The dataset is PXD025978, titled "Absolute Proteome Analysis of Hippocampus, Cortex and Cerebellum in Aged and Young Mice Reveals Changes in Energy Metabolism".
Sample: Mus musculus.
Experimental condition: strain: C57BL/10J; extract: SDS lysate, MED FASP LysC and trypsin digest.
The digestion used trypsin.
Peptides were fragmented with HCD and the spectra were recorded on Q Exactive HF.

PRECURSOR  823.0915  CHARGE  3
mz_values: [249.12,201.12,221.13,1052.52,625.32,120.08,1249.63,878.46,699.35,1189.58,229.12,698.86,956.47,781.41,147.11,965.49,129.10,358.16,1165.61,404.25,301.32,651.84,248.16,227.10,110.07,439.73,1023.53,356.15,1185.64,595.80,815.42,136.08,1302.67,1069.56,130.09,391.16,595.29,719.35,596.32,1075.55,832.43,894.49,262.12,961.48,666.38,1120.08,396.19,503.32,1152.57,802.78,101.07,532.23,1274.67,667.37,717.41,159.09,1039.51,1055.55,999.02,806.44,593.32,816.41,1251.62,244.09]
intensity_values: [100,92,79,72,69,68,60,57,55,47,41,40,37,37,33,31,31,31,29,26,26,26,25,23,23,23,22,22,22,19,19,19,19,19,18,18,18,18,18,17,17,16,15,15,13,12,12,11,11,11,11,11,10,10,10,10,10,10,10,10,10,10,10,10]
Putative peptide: DIEISRTPYNILSSPDYVGVTK (confidence 99%)
Modified residues: none
Elemental formula: C110H175N27O37
Share of listed intensity explained: 47%
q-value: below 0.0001
Protein match: Laminin subunit alpha-2 (Lama2, Q60675)
Residues: 2494-2515
Measured neutral mass: 2466.253 Da
Order not fixed by the main ion series: D1-I2, S5-T7, P8-Y9, G19-V20
Identified fragments: 201.12 (a(2)), 1052.52 (y(10)), 878.46 (y(8)), 1189.58 (b(10)), 229.12 (b(2)), 781.41 (y(7)), 147.11 (y(1)), 965.49 (y(9)), 129.10 (y(1)-H2O), 358.16 (b(3)), 1165.61 (y(11)), 404.25 (y(4)), 651.84 (b(11)^2), 248.16 (y(2)), 439.73 (y(8)^2), 595.80 (b(10)^2 iso1), 815.42 (b(7)), 136.08 (immonium Y), 1302.67 (b(11)), 130.09 (y(1)-NH3), 595.29 (b(10)^2), 1075.55 (b(9)), 666.38 (y(6)), 1120.08 (y(20)^2), 503.32 (y(5)), 1152.57 (b(21)-NH3^2), 1274.67 (a(11)), 1055.55 (y(19)^2), 999.02 (y(18)^2)